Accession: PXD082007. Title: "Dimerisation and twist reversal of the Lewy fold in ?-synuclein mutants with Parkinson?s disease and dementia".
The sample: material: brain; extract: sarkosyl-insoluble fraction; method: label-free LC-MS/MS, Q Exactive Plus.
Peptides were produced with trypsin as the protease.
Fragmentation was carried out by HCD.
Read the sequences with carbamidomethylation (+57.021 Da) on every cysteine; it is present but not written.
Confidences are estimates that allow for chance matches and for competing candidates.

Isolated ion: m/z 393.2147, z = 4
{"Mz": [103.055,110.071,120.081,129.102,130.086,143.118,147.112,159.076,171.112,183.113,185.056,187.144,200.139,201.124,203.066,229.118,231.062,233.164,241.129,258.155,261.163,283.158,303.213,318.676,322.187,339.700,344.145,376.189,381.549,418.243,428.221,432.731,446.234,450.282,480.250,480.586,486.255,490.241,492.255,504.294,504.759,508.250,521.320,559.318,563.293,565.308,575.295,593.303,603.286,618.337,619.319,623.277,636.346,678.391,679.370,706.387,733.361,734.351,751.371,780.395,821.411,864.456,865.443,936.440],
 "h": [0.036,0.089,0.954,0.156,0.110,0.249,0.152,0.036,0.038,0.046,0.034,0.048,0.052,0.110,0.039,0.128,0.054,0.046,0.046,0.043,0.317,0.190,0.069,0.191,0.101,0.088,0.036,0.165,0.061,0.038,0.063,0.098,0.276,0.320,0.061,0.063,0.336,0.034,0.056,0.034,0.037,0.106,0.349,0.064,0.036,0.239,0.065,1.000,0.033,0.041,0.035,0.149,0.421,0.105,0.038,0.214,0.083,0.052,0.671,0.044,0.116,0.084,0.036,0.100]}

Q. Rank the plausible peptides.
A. ITRTSFLDDAFRK (almost certain)

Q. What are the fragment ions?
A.
- 120.081: F immonium
- 129.102: y1-H2O
- 130.086: y1-NH3
- 147.112: y1
- 187.144: a2
- 201.124: internal LD-CO
- 203.066: internal DD-CO
- 229.118: internal LD
- 231.062: internal DD
- 258.155: internal TR
- 261.163: y4^2
- 303.213: y2
- 318.676: y5^2
- 344.145: internal LDD
- 376.189: y6^2
- 432.731: y7^2
- 446.234: internal TRTS
- 450.282: y3
- 486.255: y12^3
- 490.241: internal DAFR
- 492.255: internal RTSF
- 504.294: y4-NH3
- 521.320: y4
- 559.318: b5
- 618.337: y5-H2O
- 619.319: y5-NH3
- 636.346: y5
- 678.391: a6
- 706.387: b6
- 733.361: y6-H2O
- 734.351: y6-NH3
- 751.371: y6
- 864.456: y7

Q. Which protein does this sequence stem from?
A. Cytoplasmic dynein 1 heavy chain 1 (DYNC1H1, Q14204), residues 3609 to 3621.